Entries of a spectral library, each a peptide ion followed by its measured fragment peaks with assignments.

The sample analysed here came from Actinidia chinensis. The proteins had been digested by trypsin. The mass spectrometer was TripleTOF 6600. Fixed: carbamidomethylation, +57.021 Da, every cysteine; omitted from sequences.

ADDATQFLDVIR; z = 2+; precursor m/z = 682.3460
<peaks>
  [110.068, 0.117]
  [120.081, 0.175] imm F
  [129.106, 0.234]
  [141.060, 0.117]
  [145.062, 0.117]
  [175.121, 0.234] y1
  [185.092, 0.175]
  [187.073, 0.234] b2
  [189.095, 0.175]
  [213.157, 0.292]
  [284.158, 0.409]
  [302.097, 0.584] b3
  [302.169, 0.117]
  [355.140, 0.117]
  [373.140, 0.175] b4
  [385.139, 0.292]
  [387.278, 0.234] y3
  [392.793, 0.175]
  [442.286, 0.175]
  [456.176, 0.296] b5-H2O
  [502.292, 0.354] y4
  [557.305, 0.205]
  [584.226, 0.175] b6-H2O
  [588.329, 0.234]
  [605.283, 0.234]
  [607.339, 0.175]
  [615.380, 0.409] y5
  [657.354, 0.234]
  [660.245, 0.175]
  [673.335, 0.584] prec-H2O²⁺
  [743.790, 0.409]
  [762.453, 0.646] y6
  [766.305, 0.029]
  [796.377, 0.175]
  [806.843, 0.237]
  [815.844, 0.175]
  [836.420, 0.175]
  [890.518, 0.935] y7
  [906.910, 0.175]
  [928.440, 0.175]
  [934.393, 0.117]
  [948.443, 0.117]
  [949.897, 0.058]
  [949.958, 0.058]
  [974.490, 0.058]
  [974.561, 0.058]
  [990.522, 0.117]
  [991.557, 1.000] y8
  [1061.523, 0.120]
  [1062.596, 0.409] y9
  [1151.421, 0.058]
  [1151.533, 0.117]
  [1177.636, 0.234] y10
  [1485.589, 0.052]
  [1530.592, 0.234]
  [1725.745, 0.292]
</peaks>
Confidence in the match: almost certain, 99%